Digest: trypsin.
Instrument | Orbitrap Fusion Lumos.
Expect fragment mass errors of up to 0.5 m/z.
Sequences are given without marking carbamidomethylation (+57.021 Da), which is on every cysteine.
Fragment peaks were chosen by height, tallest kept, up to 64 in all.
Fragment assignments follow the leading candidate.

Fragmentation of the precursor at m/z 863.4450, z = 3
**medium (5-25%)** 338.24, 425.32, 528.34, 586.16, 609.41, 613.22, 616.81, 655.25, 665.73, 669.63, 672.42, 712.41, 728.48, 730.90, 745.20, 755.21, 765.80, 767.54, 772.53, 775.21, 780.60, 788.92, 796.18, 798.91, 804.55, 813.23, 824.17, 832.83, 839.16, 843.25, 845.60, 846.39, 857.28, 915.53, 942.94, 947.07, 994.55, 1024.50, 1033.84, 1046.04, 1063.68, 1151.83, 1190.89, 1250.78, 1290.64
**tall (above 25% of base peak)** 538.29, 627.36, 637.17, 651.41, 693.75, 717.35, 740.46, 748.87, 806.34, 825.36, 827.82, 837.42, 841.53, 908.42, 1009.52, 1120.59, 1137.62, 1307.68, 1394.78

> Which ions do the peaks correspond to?
- 338.24: y2
- 538.29: y4
- 651.41: y5
- 837.42: y7
- 908.42: y8
- 1009.52: y9
- 1137.62: y10
- 1250.78: y11
- 1307.68: y12
- 1394.78: y13
- 528.34: b5
- 627.36: b6
- 740.46: b7
- 1024.50: b11
- 1120.59: y10-NH3
- 1290.64: y12-NH3
- 712.41: a7

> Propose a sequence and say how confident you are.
{"SDPVEVIVGGAGLSGIQTAGEIAEYR": "99%"}

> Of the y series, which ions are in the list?
y2, y4, y5, y7, y8, y9, y10, y11, y12 and y13.